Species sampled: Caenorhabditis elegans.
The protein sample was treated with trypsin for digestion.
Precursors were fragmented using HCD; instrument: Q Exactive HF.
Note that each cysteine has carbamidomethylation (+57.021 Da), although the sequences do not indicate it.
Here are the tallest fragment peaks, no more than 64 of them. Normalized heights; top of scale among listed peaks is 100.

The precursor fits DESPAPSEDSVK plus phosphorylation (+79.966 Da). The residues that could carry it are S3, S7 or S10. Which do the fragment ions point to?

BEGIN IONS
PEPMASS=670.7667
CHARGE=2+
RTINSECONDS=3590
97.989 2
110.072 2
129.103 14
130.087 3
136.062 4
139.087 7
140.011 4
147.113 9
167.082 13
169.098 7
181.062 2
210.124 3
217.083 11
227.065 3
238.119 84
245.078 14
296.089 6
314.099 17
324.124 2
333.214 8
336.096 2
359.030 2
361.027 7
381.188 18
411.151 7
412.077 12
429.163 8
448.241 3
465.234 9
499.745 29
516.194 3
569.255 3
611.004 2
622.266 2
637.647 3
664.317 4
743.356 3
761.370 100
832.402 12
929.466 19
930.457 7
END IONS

Site = S3; peptide = DES[+79.9663]PAPSEDSVK. Judged by y7++ at 381.188, y7 at 761.370 and y9 at 929.466, the fit is to S3 and not to S7. S3, not S10, is consistent with y7++ at 381.188, y7 at 761.370 and y9 at 929.466.

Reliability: 0.99
What each peak is:
* 129.103 = y1-H2O
* 130.087 = y1-NH3
* 147.113 = y1
* 169.098 = PA internal
* 217.083 = a2
* 227.065 = b2-H2O
* 245.078 = b2
* 314.099 = b3-H3PO4
* 333.214 = y3
* 336.096 = S[+79.9663]PA internal
* 381.188 = y7++
* 411.151 = b4-H3PO4
* 412.077 = b3
* 429.163 = PSED internal
* 448.241 = y4
* 465.234 = y9++
* 499.745 = y10-H3PO4++
* 516.194 = PSEDS internal
* 664.317 = y6
* 743.356 = y7-H2O
* 761.370 = y7
* 832.402 = y8
* 929.466 = y9